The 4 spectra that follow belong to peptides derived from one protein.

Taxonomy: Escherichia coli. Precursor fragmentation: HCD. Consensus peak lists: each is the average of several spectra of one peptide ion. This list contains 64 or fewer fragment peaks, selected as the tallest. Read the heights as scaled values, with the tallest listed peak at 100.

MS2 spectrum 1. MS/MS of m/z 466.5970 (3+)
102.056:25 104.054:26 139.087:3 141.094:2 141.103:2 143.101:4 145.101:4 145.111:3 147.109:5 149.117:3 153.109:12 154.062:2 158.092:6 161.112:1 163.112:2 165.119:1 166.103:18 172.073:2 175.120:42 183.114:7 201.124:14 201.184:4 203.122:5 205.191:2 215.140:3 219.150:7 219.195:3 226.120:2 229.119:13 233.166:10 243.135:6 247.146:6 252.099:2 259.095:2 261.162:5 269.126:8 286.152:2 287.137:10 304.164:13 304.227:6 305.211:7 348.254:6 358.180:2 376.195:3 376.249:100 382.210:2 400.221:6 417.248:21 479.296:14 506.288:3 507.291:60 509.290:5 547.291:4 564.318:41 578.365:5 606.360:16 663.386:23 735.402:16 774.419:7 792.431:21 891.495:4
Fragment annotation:
175.120: y(1)+ +R
304.164: y(2)+ +E
417.248: y(3)+ +L
564.318: y(4)+ +F
663.386: y(5)+ +V
792.431: y(6)+ +E
891.495: y(7)+ +V
376.249: b(1)+ +(itraq8)-A
507.291: b(2)+ +M
606.360: b(3)+ +V
735.402: b(4)+ +E
158.092: y(1)-NH3+
286.152: y(2)-H2O+
287.137: y(2)-NH3+
400.221: y(3)-NH3+
547.291: y(4)-NH3+
774.419: y(6)-H2O+
348.254: a(1)+
479.296: a(2)+
578.365: a(3)+
201.124: int(VE-CO)
215.140: int(LE-CO)
219.150: int(VF-CO)
229.119: int(VE)
233.166: int(FL-CO)
243.135: int(LE)
247.146: int(VF)
261.162: int(FL)
358.180: int(EVF-H2O)
376.195: int(EVF)
102.056: immonium E
104.054: immonium M
305.211: intact tag
Potential peptides:
1) (itraq8)-AMVEVFLER (99%)

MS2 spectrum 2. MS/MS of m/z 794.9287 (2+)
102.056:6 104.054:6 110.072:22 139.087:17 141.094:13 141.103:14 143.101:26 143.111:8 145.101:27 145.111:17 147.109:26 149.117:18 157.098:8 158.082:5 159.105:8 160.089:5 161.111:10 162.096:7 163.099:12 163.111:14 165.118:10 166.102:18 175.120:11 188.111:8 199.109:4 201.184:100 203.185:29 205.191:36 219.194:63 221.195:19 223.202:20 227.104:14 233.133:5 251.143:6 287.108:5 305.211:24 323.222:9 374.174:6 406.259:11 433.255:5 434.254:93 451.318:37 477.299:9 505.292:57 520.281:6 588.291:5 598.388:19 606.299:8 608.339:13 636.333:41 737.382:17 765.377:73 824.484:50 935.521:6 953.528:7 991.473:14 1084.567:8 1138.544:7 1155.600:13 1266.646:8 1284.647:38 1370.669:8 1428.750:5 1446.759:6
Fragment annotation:
451.318: y(1)+ +K(itraq8)
598.388: y(2)+ +F
824.484: y(4)+ +PE
953.528: y(5)+ +E
1084.567: y(6)+ +M
1155.600: y(7)+ +A
434.254: b(1)+ +(itraq8)-E
505.292: b(2)+ +A
636.333: b(3)+ +M
765.377: b(4)+ +E
991.473: b(6)+ +PE
1138.544: b(7)+ +F
935.521: y(5)-H2O+
406.259: a(1)+
477.299: a(2)+
608.339: a(3)+
737.382: a(4)+
374.174: int(PEF)
102.056: immonium E
104.054: immonium M
305.211: intact tag
Potential peptides:
1) (itraq8)-EAMEPEFK(itraq8) (99%)

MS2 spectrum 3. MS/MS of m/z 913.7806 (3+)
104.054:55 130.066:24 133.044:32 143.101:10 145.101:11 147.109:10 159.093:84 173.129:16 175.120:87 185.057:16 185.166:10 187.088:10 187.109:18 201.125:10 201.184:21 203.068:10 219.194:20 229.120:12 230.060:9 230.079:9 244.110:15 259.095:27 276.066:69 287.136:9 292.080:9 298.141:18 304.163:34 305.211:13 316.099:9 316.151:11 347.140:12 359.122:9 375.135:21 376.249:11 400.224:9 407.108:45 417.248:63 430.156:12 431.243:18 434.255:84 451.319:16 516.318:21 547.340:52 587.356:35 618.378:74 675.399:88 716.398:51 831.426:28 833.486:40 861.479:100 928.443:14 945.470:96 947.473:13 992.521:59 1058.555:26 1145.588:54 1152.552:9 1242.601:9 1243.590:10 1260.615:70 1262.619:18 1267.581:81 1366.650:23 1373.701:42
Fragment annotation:
175.120: y(1)+ +R
304.163: y(2)+ +E
417.248: y(3)+ +I
516.318: y(4)+ +V
587.356: y(5)+ +A
716.398: y(6)+ +E
831.426: y(7)+ +D
945.470: y(8)+ +N
1058.555: y(9)+ +I
1145.588: y(10)+ +S
1260.615: y(11)+ +D
1373.701: y(12)+ +L
434.255: b(1)+ +(itraq8)-E
547.340: b(2)+ +L
618.378: b(3)+ +A
675.399: b(4)+ +G
861.479: b(5)+ +W
992.521: b(6)+ +M
1152.552: b(7)+ +C(cam)
1267.581: b(8)+ +D
1366.650: b(9)+ +V
287.136: y(2)-NH3+
400.224: y(3)-NH3+
928.443: y(8)-NH3+
1242.601: y(11)-H2O+
1243.590: y(11)-NH3+
833.486: a(5)+
173.129: int(SI-CO)
185.057: int(DS-H2O)
201.125: int(SI)
203.068: int(DS)
229.120: int(LD)
230.079: int(ND)
244.110: int(GW)
276.066: int(C(cam)D)
292.080: int(MC(cam))
298.141: int(LDS-H2O)
316.151: int(LDS)
359.122: int(NDE)
375.135: int(C(cam)DV)
407.108: int(MC(cam)D)
430.156: int(NDEA)
104.054: immonium M
133.044: immonium C(cam)
159.093: immonium W
305.211: intact tag
Potential peptides:
1) (itraq8)-ELAGWMC(cam)DVLDSINDEAVIER (99%)

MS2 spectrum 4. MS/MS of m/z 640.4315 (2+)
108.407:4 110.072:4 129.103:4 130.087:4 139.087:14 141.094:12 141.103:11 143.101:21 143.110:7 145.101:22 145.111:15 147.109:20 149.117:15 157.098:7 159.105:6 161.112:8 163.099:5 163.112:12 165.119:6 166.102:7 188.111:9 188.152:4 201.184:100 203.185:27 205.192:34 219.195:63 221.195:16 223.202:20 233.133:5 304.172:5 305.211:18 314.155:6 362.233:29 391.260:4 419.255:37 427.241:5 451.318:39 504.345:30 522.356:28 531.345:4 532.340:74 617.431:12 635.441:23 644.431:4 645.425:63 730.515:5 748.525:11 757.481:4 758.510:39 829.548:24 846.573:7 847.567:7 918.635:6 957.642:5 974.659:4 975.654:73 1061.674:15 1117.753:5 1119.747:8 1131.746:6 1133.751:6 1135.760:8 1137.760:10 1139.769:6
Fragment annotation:
451.318: y(1)+ +K(itraq8)
522.356: y(2)+ +A
635.441: y(3)+ +L
748.525: y(4)+ +I
918.635: y(6)+ +GL
362.233: b(1)+ +(itraq8)-G
419.255: b(2)+ +G
532.340: b(3)+ +L
645.425: b(4)+ +I
758.510: b(5)+ +L
829.548: b(6)+ +A
617.431: y(3)-H2O+
730.515: y(4)-H2O+
391.260: a(2)+
504.345: a(3)+
305.211: intact tag
Potential peptides:
1) (itraq8)-GGLILAK(itraq8) (99%)

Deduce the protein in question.
Serine hydroxymethyltransferase (glyA, P0A825).

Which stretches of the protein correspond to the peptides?
GGLILAK (236-242), EAMEPEFK (278-285), AMVEVFLER (297-305), ELAGWMCDVLDSINDEAVIER (381-401).

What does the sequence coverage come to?
45 out of 417 residues (11%).